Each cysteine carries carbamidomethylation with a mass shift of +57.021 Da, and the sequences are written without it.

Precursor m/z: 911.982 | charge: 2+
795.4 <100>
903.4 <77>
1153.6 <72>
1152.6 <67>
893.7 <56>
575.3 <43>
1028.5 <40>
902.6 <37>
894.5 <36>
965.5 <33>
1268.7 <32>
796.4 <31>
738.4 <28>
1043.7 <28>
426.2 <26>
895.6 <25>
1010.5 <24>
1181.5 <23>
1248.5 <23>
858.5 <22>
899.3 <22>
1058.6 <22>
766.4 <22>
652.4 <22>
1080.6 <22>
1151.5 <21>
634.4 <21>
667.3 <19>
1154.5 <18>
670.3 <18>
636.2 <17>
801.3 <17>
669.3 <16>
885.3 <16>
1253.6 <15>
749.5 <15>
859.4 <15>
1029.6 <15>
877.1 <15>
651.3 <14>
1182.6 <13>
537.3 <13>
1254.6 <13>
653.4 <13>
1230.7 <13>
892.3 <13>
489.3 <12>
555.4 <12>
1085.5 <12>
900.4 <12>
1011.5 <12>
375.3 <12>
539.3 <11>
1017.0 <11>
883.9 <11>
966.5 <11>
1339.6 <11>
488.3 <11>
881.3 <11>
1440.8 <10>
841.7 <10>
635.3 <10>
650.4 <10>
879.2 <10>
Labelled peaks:
375.3,y3
488.3,y4
537.3,b6-H2O
555.4,b6
575.3,y5
670.3,y13 2+
738.4,y6
795.4,y7
796.4,y7 isotope
858.5,b9
859.4,b9 isotope
903.4,parent-H2O 2+
965.5,y9
966.5,y9 isotope
1010.5,b11-H2O
1011.5,b11-H2O isotope
1028.5,b11
1029.6,b11 isotope
1080.6,y10
1085.5,b12
1181.5,y11
1182.6,y11 isotope
1230.7,b13-H2O
1248.5,b13
1268.7,y12
1339.6,y13
1440.8,y14
Best hit: VAIVTASTDGIGYSIAER
Reliability: 0.99
Modified residues: none
Intensity explained: 46%
Residues whose order the peaks leave open: V1-V4, G10-I11, A16-R18

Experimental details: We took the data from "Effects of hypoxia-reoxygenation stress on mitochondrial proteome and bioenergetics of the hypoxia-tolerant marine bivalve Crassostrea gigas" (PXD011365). This one is from Magallana gigas. Experimental condition: material: gill mitochondria; extract: phosphoprotein-enriched mitochondrial proteins. Digestion protease: trypsin. The fragment scans are low resolution (about ±0.5 m/z).